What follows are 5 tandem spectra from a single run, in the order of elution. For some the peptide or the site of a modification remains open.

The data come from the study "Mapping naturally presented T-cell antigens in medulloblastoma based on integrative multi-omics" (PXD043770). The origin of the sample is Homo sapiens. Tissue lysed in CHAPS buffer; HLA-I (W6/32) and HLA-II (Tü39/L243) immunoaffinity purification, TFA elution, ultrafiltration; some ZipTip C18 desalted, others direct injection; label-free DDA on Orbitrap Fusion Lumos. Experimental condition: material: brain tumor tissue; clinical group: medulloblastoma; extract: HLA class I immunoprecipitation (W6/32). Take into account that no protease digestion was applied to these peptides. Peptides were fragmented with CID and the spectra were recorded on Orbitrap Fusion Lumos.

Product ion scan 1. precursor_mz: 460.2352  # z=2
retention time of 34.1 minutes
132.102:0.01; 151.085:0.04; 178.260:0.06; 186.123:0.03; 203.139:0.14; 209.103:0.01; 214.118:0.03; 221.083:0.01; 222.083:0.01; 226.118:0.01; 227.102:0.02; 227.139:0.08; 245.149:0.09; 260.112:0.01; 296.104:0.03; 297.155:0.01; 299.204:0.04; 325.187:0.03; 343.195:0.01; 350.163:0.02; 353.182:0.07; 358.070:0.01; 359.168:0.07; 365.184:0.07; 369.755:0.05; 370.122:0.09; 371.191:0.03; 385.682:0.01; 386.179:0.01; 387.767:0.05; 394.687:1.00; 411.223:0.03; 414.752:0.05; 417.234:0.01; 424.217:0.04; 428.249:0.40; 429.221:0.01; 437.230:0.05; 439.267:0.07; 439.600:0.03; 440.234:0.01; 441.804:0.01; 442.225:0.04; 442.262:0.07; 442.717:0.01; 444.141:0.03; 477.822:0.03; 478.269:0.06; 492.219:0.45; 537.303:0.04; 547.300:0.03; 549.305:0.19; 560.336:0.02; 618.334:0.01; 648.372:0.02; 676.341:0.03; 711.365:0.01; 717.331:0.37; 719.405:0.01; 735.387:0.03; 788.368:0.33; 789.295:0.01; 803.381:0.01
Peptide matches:
#1 HAGPEPQAL 99%
Chemical formula: C40H62N12O13
Source protein: RING finger protein unkempt homolog (UNK, Q9C0B0)
Species: Homo sapiens
Residues whose order the peaks leave open: H1-A2, G3-E5, P6-Q7
Marked peaks:
132.10 y1
203.14 y2
209.10 b2
226.12 internal PQ
227.10 internal PE
297.16 internal PQA
350.16 b7-H2O 2+
359.17 b7 2+
385.68 b8-H2O 2+
394.69 b8 2+
411.22 y4-NH3
428.25 y4
492.22 b5
711.37 y7
717.33 b7
788.37 b8

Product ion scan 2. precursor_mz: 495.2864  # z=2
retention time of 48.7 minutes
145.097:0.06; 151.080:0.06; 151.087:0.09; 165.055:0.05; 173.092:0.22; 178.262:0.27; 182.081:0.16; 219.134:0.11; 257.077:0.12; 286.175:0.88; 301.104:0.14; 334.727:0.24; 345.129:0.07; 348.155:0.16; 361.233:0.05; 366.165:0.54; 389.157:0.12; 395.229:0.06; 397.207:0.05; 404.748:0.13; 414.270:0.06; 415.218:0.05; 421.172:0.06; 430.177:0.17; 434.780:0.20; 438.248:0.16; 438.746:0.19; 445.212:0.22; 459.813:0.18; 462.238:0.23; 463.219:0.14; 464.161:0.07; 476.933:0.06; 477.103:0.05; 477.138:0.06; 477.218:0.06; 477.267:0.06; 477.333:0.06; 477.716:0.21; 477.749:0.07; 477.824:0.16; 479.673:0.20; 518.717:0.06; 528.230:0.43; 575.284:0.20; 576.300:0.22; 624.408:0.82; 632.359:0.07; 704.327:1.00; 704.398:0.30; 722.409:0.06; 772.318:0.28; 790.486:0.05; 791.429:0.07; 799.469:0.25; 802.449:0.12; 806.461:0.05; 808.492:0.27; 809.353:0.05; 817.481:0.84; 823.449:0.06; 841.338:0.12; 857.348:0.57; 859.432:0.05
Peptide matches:
#1 TAIKPLPSY 99%
Chemical formula: C47H76N10O13
Source protein: Putative RNA polymerase II subunit B1 CTD phosphatase RPAP2 (RPAP2, Q8IXW5)
Species: Homo sapiens
Residues whose order the peaks leave open: T1-A2, P5-L6
Marked peaks:
145.10 a2
173.09 b2
182.08 y1
286.18 b3
348.16 y3-H2O
361.23 b7 2+
366.17 y3
395.23 internal PLPS
404.75 b8 2+
414.27 b4
576.30 y5
624.41 b6
704.40 y6
790.49 b8-H2O
799.47 y7-H2O
808.49 b8
817.48 y7

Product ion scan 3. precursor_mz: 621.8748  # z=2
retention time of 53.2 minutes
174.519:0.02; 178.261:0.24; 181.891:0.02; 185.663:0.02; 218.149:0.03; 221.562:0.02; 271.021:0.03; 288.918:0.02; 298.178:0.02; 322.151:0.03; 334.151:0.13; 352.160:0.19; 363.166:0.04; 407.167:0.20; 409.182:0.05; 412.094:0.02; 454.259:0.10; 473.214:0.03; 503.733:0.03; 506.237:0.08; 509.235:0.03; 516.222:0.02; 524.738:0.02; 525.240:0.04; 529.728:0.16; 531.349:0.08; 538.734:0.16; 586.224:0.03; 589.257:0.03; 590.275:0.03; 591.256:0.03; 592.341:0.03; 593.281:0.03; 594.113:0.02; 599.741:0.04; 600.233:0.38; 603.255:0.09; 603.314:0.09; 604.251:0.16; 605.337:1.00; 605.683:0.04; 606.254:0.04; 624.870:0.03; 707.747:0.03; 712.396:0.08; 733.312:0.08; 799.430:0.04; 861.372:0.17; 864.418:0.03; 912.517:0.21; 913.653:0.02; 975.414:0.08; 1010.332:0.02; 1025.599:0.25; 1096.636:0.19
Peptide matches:
#1 LLREAESLIAK 90%
Chemical formula: C55H99N15O17
Source protein: T-complex protein 1 subunit beta (CCT2, P78371)
Species: Homo sapiens
Residues whose order the peaks leave open: L1-E6
Marked peaks:
218.15 y2
531.35 y5
712.40 b6
799.43 b7
912.52 b8
1025.60 b9
1096.64 b10

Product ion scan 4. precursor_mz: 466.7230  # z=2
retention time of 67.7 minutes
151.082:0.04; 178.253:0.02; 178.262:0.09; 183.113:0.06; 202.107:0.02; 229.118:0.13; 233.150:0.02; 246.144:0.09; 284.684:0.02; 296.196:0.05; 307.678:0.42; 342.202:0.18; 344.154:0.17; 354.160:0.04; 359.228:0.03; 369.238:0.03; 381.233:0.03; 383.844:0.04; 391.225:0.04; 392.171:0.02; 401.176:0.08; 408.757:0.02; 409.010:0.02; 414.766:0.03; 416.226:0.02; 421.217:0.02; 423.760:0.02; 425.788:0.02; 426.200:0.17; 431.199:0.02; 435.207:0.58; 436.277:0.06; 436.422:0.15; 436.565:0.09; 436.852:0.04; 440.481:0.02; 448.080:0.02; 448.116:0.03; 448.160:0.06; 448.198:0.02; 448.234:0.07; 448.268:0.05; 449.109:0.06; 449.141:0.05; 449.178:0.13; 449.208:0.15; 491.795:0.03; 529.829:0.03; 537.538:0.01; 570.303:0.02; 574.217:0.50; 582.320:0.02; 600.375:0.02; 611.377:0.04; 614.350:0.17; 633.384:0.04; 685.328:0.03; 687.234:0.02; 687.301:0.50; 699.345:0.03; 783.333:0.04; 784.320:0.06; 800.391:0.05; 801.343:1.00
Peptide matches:
#1 M[+15.9949]PDVDLNL 70%
Marked peaks:
229.12 y2-NH3
246.14 y2
342.20 y3-NH3
359.23 y3
574.22 b5
687.30 b6
783.33 b7-H2O
784.32 b7-NH3
801.34 b7

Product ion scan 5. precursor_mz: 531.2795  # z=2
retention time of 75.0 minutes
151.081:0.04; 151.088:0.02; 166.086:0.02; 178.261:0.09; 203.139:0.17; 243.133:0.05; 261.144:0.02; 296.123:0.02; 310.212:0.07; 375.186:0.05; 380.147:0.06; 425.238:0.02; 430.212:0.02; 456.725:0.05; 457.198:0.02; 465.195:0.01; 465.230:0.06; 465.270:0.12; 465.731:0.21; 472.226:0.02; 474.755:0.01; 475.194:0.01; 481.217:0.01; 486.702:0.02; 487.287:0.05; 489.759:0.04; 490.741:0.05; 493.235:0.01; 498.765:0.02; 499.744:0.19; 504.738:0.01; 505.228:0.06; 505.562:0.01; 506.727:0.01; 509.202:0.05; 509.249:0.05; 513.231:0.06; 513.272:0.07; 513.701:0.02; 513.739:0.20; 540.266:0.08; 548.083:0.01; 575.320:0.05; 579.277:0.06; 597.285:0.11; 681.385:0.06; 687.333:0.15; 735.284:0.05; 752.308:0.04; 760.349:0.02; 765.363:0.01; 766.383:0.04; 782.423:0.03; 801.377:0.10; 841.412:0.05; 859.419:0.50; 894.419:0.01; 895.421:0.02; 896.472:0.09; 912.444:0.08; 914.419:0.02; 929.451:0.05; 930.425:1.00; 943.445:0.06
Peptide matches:
#1 EPELQYVAL 90%
Chemical formula: C49H76N10O16
Source protein: AP-1 complex subunit beta-1 (AP1B1, Q10567)
Species: Homo sapiens
Residues whose order the peaks leave open: E1-Q5, A8-L9
Marked peaks:
203.14 y2
465.27 y4
579.28 b5-H2O
597.29 b5
760.35 b6
841.41 b7-H2O
859.42 b7
912.44 b8-H2O
Apparently also in the isolation window: LPVDDFNEL, charge 2, m/z 531.26; its peaks: y2 261.14, b3 310.21, y3 375.19, b4 425.24, b5 540.27, b6 687.33, y6 752.31, b7 801.38